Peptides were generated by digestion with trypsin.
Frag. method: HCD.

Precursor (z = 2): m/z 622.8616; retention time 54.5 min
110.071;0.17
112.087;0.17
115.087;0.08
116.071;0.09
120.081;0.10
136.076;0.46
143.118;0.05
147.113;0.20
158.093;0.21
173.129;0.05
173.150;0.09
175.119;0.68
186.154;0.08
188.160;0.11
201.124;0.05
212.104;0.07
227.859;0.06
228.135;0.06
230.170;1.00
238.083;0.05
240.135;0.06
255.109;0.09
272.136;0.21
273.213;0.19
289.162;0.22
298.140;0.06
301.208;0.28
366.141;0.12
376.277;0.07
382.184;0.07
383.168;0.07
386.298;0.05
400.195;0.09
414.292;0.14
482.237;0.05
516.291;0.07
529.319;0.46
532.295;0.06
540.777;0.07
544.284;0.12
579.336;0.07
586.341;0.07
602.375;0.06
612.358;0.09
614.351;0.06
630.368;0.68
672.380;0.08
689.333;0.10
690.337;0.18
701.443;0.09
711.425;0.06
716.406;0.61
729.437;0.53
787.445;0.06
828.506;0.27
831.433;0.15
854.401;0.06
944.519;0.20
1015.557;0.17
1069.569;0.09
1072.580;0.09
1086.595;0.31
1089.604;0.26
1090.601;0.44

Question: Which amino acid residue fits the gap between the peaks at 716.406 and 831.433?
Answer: Gap of 115.027 observed, consistent with residue mass 115.027 for aspartate (D).

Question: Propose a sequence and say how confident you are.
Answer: (tmt)-ALDTVVQNR
Est. probability: 99%
Close rivals: none found

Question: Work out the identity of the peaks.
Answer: 175.119 is y1, 289.162 is y2, 516.291 is y4, 716.406 is y6, 831.433 is y7, 944.519 is y8, 301.208 is b1, 414.292 is b2, 529.319 is b3, 630.368 is b4, 729.437 is b5, 828.506 is b6, 158.093 is y1-NH3, 272.136 is y2-NH3, 400.195 is y3-NH3, 612.358 is b4-H2O, 711.425 is b5-H2O, 273.213 is a1, 386.298 is a2, 602.375 is a4, 701.443 is a5, 614.351 is precursor-NH3++, 173.129 is internal TV-CO, 201.124 is internal TV, 228.135 is internal VQ, 112.087 is immonium R-NH3, 230.170 is cleaved tag

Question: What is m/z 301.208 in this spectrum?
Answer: What appears at m/z 301.208 is b1, namely the first residue (A), charge 1+.